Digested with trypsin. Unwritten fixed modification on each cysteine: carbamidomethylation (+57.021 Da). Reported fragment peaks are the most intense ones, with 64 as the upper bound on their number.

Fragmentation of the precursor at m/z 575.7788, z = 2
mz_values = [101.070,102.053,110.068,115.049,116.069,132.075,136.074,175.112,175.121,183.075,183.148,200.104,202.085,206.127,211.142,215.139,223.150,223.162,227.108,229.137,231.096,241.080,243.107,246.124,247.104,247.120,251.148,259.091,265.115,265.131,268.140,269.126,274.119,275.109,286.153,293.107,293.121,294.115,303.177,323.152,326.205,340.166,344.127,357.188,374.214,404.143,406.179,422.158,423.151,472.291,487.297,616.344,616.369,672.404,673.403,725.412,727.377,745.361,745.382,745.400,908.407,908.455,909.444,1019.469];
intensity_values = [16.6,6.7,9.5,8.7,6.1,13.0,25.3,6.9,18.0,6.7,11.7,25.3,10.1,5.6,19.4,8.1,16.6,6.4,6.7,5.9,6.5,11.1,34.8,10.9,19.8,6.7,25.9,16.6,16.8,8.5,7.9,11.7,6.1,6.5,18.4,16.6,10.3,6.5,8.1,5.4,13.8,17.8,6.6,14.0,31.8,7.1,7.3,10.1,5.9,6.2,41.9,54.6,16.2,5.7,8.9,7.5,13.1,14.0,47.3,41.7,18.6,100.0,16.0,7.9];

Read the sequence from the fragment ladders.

The precursor at m/z 575.7788, charge 2+, has a neutral mass of 1149.543 Da.

y ladder from the C-terminus, baseline water + proton = 19.018:
y1 175.121: +156.103 = R
y2 303.177: +128.056 = Q
y3 374.214: +71.037 = A
y4 487.297: +113.083 = L/I
y5 616.344: +129.047 = E
y6 745.382: +129.038 = E
y7 908.455: +163.073 = Y
Last y ion to MH+: 242.10 = a gap that fits N + Q (order open)

Beginning at a proton (1.007), read the b ions from the N-terminus:
b2 243.107: +242.100 = a gap that fits N + Q (order open)
b3 406.179: +163.072 = Y

From these steps alone: [242.100 Da]YEELAQR. L = Leu or Ile.

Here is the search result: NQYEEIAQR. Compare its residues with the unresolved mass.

- NQ: calculated 242.102, observed 242.100
Total: 1149.541 Da calculated, 1149.543 Da from the precursor.

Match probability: 99%
Labelled peaks:
101.070 → immonium Q
136.074 → immonium Y
175.121 → y(1)
200.104 → int AQ
231.096 → int EE-CO
241.080 → int EE-H2O
243.107 → b(2)
259.091 → int EE
286.153 → y(2)-NH3
303.177 → y(2)
357.188 → y(3)-NH3
374.214 → y(3)
404.143 → int YEE-H2O
406.179 → b(3)
422.158 → int YEE
487.297 → y(4)
616.344 → y(5)
727.377 → y(6)-H2O
745.382 → y(6)
908.455 → y(7)
1019.469 → y(8)-NH3